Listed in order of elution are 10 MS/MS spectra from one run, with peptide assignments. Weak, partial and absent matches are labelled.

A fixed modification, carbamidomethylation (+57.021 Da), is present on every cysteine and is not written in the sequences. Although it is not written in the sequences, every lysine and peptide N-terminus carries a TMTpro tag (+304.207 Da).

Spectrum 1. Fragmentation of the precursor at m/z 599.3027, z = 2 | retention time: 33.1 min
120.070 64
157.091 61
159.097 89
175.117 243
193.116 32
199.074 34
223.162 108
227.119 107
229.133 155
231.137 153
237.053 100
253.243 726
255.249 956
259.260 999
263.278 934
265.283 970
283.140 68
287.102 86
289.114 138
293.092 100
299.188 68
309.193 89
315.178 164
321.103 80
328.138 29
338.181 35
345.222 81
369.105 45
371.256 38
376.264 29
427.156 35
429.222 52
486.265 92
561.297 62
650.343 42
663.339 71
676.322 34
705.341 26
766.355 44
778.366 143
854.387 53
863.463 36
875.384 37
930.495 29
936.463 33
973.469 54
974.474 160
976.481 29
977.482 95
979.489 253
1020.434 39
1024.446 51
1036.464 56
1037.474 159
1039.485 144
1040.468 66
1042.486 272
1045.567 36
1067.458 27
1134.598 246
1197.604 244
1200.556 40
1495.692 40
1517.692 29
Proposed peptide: DDSSGSIGR - moderate
Interpreted peaks: 175.117 [y1]; 345.222 [y3]; 663.339 [y7]; 766.355 [b5]; 778.366 [y8]; 1197.604 [precursor]

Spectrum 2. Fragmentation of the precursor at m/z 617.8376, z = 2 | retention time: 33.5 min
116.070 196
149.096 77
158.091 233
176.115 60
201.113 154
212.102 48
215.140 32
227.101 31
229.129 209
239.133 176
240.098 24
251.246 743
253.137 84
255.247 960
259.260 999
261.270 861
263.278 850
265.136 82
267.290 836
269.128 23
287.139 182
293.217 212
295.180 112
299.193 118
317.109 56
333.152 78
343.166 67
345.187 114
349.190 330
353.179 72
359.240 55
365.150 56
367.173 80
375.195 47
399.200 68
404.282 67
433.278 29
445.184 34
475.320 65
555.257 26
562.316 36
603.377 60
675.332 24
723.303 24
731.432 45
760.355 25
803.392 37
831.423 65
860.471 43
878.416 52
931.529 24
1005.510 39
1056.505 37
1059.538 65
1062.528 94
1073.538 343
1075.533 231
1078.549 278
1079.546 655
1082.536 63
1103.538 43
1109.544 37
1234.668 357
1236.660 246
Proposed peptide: VAQQEAER - moderate
Interpreted peaks: 158.091 [y1-NH3]; 287.139 [y2-NH3]; 375.195 [y3]; 404.282 [b1]; 475.320 [b2]; 603.377 [b3]; 731.432 [b4]; 760.355 [y6]; 860.471 [b5]; 931.529 [b6]; 1234.668 [precursor]

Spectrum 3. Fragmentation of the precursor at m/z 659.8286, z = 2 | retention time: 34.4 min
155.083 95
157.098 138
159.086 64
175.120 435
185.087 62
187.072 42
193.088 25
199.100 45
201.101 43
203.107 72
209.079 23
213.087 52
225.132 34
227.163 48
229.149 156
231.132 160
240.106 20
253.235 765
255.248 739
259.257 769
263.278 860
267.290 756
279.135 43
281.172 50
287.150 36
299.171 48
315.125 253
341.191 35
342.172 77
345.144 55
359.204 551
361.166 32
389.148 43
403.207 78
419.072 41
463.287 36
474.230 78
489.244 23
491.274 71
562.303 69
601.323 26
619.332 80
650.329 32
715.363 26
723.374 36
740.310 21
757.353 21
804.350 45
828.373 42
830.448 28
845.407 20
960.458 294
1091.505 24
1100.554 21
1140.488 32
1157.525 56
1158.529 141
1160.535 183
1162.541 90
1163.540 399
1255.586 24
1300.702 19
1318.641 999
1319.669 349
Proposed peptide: GEAGPEDPSR - very strong
Precursor error: -4.5 ppm
Cleavage: one end was not made by the enzyme
Interpreted peaks: 175.120 [y1]; 341.191 [y3-H2O]; 342.172 [y3-NH3]; 359.204 [y3]; 463.287 [a2]; 474.230 [y4]; 491.274 [b2]; 601.323 [b4-H2O]; 619.332 [b4]; 740.310 [y7-NH3]; 757.353 [y7]; 828.373 [y8]; 960.458 [b7]

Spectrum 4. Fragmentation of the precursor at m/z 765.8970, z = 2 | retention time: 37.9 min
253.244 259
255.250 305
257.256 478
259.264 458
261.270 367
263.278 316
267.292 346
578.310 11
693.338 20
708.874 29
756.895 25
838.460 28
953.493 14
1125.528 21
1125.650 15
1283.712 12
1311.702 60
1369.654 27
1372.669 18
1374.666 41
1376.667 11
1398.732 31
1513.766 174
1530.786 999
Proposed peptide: TGDDKGESN - strong
Precursor error: -1.6 ppm
Cleavage: one end was not made by the enzyme
Interpreted peaks: 578.310 [b3]; 693.338 [b4]; 756.895 [precursor-H2O^2]; 838.460 [y5]; 953.493 [y6]; 1125.528 [y8]; 1125.650 [b5]; 1283.712 [a7]; 1311.702 [b7]; 1398.732 [b8]; 1530.786 [precursor]

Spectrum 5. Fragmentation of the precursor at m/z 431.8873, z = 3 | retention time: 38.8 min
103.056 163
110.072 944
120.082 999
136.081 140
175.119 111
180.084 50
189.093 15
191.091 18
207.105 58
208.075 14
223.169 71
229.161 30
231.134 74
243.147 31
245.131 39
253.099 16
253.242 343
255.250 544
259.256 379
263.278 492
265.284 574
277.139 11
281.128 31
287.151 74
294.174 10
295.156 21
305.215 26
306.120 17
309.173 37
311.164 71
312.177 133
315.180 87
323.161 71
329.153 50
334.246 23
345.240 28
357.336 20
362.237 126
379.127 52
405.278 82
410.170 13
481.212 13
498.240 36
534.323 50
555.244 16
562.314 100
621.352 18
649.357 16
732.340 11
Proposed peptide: GAESFADHR - moderate
Interpreted peaks: 110.072 [immonium H]; 120.082 [immonium F]; 175.119 [y1]; 295.156 [y2-NH3]; 305.215 [tag ion]; 312.177 [y2]; 323.161 [y5^2]; 334.246 [a1]; 362.237 [b1]; 405.278 [a2]; 481.212 [y4-NH3]; 498.240 [y4]; 534.323 [a3]; 562.314 [b3]; 621.352 [a4]; 649.357 [b4]; 732.340 [y6]

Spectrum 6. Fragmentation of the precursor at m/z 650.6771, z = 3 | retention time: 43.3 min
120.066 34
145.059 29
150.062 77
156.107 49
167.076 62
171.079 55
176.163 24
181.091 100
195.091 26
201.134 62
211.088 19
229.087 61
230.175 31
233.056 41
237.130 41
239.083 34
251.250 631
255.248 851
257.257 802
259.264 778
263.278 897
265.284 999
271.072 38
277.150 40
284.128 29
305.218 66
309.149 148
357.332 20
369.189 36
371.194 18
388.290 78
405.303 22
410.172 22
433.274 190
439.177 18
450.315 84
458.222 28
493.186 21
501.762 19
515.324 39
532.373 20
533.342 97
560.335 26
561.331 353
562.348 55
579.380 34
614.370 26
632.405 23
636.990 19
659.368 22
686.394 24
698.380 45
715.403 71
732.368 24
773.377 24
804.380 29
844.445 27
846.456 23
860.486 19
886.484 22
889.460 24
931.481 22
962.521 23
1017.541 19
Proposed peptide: QQPGESGGQTD(-18.01)QK - very weak / QQPGESGGQT(-18.01)DQK - very weak
Interpreted peaks, assuming the first: 433.274 [b1]; 501.762 [y7-NH3^2]; 533.342 [a2]; 561.331 [b2]; 562.348 [y2-NH3]; 579.380 [y2]; 659.368 [y3-NH3]; 698.380 [b4-NH3]; 715.403 [b4]; 844.445 [b5]; 931.481 [b6]; 962.521 [y6]

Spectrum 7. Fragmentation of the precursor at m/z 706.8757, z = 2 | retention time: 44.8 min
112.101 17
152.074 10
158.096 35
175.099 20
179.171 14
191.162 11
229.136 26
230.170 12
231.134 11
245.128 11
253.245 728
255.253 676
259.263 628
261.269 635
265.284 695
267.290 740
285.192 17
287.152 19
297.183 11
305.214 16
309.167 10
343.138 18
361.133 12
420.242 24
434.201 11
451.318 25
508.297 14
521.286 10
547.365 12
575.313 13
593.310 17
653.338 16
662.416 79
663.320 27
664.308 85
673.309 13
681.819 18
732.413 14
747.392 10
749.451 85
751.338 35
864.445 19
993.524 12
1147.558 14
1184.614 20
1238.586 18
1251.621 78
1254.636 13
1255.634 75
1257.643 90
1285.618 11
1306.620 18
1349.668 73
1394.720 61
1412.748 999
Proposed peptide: DEDSPNK - weak
Interpreted peaks: 305.214 [tag ion]; 420.242 [b1]; 451.318 [y1]; 521.286 [a2]; 662.416 [y3]; 664.308 [b3]; 732.413 [y4-NH3]; 749.451 [y4]; 751.338 [b4]; 993.524 [y6]; 1412.748 [precursor]

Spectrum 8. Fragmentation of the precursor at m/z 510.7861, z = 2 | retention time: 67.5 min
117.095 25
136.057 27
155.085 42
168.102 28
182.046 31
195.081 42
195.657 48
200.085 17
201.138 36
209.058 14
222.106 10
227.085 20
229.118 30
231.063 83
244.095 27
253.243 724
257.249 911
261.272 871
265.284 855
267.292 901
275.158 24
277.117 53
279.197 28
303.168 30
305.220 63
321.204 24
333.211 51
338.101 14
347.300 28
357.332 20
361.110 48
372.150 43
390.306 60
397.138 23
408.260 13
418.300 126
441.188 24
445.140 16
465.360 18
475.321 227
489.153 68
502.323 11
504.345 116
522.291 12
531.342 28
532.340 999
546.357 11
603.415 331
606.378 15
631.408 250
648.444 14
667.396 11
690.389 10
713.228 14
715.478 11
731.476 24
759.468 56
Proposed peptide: IGGVQQD - strong
Precursor error: +0.4 ppm
From protein: Prohibitin (Phb2, A0A8C2QFN4)
Cleavage: one end was not made by the enzyme
Interpreted peaks: 244.095 [y2-H2O]; 372.150 [y3-H2O]; 390.306 [a1]; 418.300 [b1]; 475.321 [b2]; 504.345 [a3]; 532.340 [b3]; 603.415 [a4]; 631.408 [b4]; 731.476 [a5]; 759.468 [b5]

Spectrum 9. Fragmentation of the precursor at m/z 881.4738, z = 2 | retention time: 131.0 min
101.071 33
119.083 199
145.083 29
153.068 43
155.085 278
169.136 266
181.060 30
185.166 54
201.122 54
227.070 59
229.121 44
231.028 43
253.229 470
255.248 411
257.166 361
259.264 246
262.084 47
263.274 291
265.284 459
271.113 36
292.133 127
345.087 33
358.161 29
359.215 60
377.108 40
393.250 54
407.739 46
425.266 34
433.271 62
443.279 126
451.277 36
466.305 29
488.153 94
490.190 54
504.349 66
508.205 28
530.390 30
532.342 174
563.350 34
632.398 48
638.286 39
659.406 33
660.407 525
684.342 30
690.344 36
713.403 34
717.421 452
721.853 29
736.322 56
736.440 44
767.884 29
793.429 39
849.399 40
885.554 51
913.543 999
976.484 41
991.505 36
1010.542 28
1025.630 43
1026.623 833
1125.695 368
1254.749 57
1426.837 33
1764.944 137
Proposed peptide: QVQGPVLVEDTCL - very strong
Precursor error: +1.5 ppm
From protein: Inosine triphosphate pyrophosphatase (Itpa, A0A9J7G5M3)
Cleavage: one end was not made by the enzyme
Interpreted peaks: 101.071 [immonium Q]; 262.084 [internal-TC]; 292.133 [y2]; 433.271 [b1]; 490.190 [y4-H2O]; 504.349 [a2]; 508.205 [y4]; 532.342 [b2]; 632.398 [a3]; 660.407 [b3]; 717.421 [b4]; 736.322 [y6]; 849.399 [y7]; 885.554 [a6]; 913.543 [b6]; 1026.623 [b7]; 1125.695 [b8]; 1254.749 [b9]

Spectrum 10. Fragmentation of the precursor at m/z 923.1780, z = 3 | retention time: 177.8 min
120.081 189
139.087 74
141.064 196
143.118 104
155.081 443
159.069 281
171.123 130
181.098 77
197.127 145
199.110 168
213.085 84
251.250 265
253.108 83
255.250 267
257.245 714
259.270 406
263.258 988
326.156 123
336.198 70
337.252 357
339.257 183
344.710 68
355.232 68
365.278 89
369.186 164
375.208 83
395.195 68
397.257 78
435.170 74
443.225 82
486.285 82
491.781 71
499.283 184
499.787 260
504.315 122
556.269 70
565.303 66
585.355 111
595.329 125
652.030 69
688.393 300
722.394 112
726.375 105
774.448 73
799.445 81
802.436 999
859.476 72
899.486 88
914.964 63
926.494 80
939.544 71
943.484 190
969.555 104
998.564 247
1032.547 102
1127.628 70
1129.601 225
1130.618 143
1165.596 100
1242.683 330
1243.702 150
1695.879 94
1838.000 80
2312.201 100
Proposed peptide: AQPSNPVMLPTMIGLLAEAGVQLL - strong
Precursor error: -8.2 ppm
From protein: D-3-phosphoglycerate dehydrogenase (Phgdh, G3HP75)
Cleavage: one end was not made by the enzyme
Interpreted peaks: 355.232 [y3-H2O]; 504.315 [b2]; 688.393 [b4]; 774.448 [a5]; 802.436 [b5]; 899.486 [b6]; 998.564 [b7]; 1129.601 [b8]; 1242.683 [b9]; 1838.000 [b15-NH3]

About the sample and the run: The sample was obtained from Cricetulus griseus. Conditions of this sample: run type: fraction series; strain: CHO-K1 GS; material: cells; extract: tryptic peptides, high pH reversed-phase fraction; fraction: fraction 1. The sample was digested using trypsin. The data come from timsTOF Pro.